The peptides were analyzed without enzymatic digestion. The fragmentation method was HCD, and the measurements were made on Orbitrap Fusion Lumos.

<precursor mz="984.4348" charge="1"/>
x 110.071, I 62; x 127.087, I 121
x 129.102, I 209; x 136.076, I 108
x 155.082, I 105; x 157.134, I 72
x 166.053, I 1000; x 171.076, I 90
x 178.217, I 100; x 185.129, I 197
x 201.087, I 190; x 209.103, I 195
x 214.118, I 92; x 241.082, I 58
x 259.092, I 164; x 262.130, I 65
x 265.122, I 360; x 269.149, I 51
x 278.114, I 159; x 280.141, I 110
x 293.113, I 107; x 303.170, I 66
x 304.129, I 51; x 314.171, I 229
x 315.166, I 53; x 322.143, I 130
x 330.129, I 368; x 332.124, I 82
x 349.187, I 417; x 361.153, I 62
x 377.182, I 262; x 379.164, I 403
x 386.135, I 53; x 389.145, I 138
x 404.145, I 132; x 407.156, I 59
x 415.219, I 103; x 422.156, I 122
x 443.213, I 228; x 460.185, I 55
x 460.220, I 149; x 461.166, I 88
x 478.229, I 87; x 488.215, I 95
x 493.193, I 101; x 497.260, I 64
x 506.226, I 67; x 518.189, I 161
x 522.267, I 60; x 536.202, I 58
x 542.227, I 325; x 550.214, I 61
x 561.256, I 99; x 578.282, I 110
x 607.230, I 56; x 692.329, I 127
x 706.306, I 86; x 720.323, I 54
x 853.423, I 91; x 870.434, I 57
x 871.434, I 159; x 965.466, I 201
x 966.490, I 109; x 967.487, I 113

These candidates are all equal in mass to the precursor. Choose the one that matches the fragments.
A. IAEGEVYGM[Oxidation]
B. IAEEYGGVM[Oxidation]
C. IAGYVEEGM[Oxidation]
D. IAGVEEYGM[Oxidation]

B, that is, IAEEYGGVM[Oxidation]. Compare the matched b and y ions: 4 for A, 9 for B, 2 for C and 3 for D.

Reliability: 99%
What each peak is: {"136.076": "Y immonium", "157.134": "a2+", "166.053": "y1+", "185.129": "b2+", "214.118": "int GGV", "265.122": "y2+", "278.114": "int YGG", "314.171": "b3+", "315.166": "y4-CH4SO+", "322.143": "y3+", "330.129": "int AEE", "361.153": "y4-H2O+", "377.182": "int YGGV", "379.164": "y4+", "404.145": "int EEY-H2O", "407.156": "int EYGG", "415.219": "a4+", "422.156": "int EEY", "443.213": "b4+", "478.229": "y5-CH4SO+", "493.193": "int AEEY", "542.227": "y5+", "692.329": "a7+", "720.323": "b7+"}